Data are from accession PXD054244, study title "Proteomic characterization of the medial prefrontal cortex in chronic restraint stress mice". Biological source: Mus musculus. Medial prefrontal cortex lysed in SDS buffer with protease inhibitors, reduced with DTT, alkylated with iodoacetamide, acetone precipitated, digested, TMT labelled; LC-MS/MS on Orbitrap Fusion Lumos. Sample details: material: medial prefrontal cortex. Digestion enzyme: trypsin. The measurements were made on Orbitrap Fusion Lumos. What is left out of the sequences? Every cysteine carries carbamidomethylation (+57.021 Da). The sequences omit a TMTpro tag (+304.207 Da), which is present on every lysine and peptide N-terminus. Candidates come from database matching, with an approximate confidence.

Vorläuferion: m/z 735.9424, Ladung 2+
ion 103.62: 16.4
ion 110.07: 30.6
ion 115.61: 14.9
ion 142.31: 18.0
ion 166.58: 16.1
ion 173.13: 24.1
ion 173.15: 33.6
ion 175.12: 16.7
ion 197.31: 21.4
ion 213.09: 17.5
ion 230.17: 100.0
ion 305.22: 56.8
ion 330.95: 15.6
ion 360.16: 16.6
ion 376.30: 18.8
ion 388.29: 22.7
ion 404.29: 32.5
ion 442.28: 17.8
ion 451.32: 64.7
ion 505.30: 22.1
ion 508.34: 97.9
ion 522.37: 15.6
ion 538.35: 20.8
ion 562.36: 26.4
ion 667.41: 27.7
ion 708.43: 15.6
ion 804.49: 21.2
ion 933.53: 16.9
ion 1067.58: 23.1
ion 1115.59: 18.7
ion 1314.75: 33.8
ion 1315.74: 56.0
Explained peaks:
305.22: tag ion
376.30: a1+
404.29: b1+
451.32: y1+
538.35: y2+
562.36: b3+
667.41: y3+
804.49: b5+
933.53: b6+
Putative IDs:
* VASLEESK, almost certain
Modifications: only the fixed ones
Chemical formula: C52[13C]14H113N11[15N]4O21
Calculated mass: 1469.8587 Da
Bond coverage: 5 of 7
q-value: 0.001
From protein: Cytoskeleton-associated protein 4 (Ckap4, Q8BMK4)
Protein positions: 252-259
Taxon: Mus musculus
Residues the ladder does not order: A2-S3, L4-E5